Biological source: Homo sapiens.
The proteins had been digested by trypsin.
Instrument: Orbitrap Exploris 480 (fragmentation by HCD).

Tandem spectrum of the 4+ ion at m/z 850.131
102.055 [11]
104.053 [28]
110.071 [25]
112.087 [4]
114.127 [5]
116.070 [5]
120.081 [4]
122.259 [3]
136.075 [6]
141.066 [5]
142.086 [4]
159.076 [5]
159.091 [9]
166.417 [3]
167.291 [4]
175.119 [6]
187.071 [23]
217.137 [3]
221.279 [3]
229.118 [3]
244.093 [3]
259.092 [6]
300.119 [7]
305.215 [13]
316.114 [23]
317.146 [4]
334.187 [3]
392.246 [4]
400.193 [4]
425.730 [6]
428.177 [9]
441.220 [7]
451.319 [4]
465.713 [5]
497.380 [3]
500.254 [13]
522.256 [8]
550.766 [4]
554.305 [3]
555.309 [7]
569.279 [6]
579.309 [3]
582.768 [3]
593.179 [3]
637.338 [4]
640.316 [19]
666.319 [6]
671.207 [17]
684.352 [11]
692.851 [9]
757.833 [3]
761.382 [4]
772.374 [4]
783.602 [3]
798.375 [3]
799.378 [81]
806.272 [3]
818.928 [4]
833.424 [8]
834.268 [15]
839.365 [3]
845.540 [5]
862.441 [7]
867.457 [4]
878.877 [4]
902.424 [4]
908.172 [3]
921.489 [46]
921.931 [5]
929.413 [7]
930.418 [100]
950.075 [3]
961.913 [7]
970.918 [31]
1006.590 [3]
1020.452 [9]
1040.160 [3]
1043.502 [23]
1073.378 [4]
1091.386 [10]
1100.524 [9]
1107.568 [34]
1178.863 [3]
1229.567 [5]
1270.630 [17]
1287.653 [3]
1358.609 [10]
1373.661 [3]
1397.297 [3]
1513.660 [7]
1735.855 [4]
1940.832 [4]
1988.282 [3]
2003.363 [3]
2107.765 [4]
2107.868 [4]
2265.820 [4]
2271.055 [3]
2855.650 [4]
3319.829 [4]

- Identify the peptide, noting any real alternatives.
    (+304.21)-SYEDMIGEEVPSDQY(+79.97)YWAPLAQHER, 98%

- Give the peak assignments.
  b5 = 930.418, b4 = 799.378, y8 = 921.489, y9 = 1107.568, y15 2+ = 970.918, M immonium = 104.053, H immonium = 110.071, internal GEE = 316.114, b6 = 1043.502, internal GE = 187.071, y5 = 640.316, internal PSDQY(+79.97) = 671.207, y10 = 1270.630, internal PSDQY(+79.97)Y = 834.268, intact tag = 305.215, E immonium = 102.055, b3 = 684.352, b9 = 1358.609, internal PSDQ = 428.177, W immonium = 159.091, y16 2+ = 1020.452, b7 = 1100.524, y7-NH3 = 833.424, y3 = 441.220, internal PSD = 300.119, y15-H2O 2+ = 961.913, y11 = 1513.660, b2 = 555.309, y1 = 175.119, y7 2+ = 425.730, y4 = 569.279, Y immonium = 136.075, internal EE = 259.092, internal GE-CO = 159.076, b8 = 1229.567, y13 2+ = 878.877, b1 = 392.246, a5 = 902.424, y15 = 1940.832, R-NH3 immonium = 112.087, internal EV = 229.118, internal DQ = 244.093, internal Y(+79.97)YW = 593.179

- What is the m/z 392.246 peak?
  The ion b1 accounts for m/z 392.246: the first residue (S), charge 1+.

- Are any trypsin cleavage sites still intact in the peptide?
  No site was missed.

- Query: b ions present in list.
  b1, b2, b3, b4, b5, b6, b7, b8 and b9.

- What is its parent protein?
  Catenin delta-1 (CTNND1, O60716), residues 320 to 344.